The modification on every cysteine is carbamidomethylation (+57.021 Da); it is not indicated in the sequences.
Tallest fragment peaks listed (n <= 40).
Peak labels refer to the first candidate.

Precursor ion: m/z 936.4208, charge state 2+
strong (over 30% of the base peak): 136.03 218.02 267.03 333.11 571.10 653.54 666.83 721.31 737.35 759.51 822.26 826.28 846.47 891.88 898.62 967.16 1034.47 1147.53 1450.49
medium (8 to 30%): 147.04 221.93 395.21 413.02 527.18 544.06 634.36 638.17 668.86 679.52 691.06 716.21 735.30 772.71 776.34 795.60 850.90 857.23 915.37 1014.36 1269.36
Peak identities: 147.04 is y(1)+, 218.02 is y(2)+, 333.11 is y(3)+, 776.34 is y(8)+, 1034.47 is y(10)+, 1147.53 is y(11)+, 267.03 is a(2)+, 136.03 is imm. Y
Likeliest peptide: MYNGGTTLEEAGDSIN[+0.9840]AK
Probability correct: 85%
Precursor error: +0.8 ppm
Intensity explained: 25%
Backbone bonds with an ion: 6 of 17
Protein: Nitrogenase molybdenum-iron protein beta chain (nifK, O84930)
Protein positions: 267-284

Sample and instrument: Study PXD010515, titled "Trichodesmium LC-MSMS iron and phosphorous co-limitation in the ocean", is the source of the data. The sample material stems from Trichodesmium erythraeum IMS101. Sample conditions: strain: IMS101. The digesting enzyme was trypsin. MS used: Orbitrap Fusion. Low-resolution MS/MS; allow 0.5 m/z on fragment masses.